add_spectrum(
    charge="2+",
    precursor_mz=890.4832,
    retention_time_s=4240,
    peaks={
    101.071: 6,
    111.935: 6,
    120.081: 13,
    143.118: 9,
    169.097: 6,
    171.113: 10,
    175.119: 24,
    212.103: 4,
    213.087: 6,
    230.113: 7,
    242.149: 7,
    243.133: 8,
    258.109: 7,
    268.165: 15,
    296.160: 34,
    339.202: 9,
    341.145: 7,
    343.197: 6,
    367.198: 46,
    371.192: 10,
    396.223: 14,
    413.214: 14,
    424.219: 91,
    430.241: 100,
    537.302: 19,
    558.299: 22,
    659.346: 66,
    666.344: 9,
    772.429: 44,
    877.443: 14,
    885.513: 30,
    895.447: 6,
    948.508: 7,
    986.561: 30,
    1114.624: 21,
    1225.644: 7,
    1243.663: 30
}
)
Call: (pyro)-QAIAGLEQTLITQPASR [near certain]
Monoisotopic mass: 1778.9527 Da | Precursor error: -0.5 ppm | Bond coverage: 12 of 16 | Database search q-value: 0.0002 | Protein's organism: Synechococcus elongatus
Peak annotations: 175.119 -> y1, 430.241 -> y4, 558.299 -> y5, 659.346 -> y6, 772.429 -> y7, 885.513 -> y8, 986.561 -> y9, 1114.624 -> y10, 1243.663 -> y11, 296.160 -> b3, 367.198 -> b4, 424.219 -> b5, 537.302 -> b6, 666.344 -> b7, 895.447 -> b9, 413.214 -> y4-NH3, 1225.644 -> y11-H2O, 877.443 -> b9-H2O, 268.165 -> a3, 339.202 -> a4, 396.223 -> a5, 143.118 -> int(GL-CO), 169.097 -> int(PA), 171.113 -> int(GL), 212.103 -> int(QT-H2O), 230.113 -> int(QT), 242.149 -> int(IAG), 243.133 -> int(LE), 258.109 -> int(EQ), 343.197 -> int(QTL), 371.192 -> int(LEQ), 101.071 -> imm(Q)

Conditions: Biological source: Synechococcus elongatus PCC 7942 = FACHB-805. Sample details: strain: PCC 7942; material: isolated thylakoid membranes; genotype: wild type; medium: BG11; treatment: growth light (40 µmol photons m-2 s-1); time: 14 days. enzyme=trypsin. MS instrument: Q Exactive.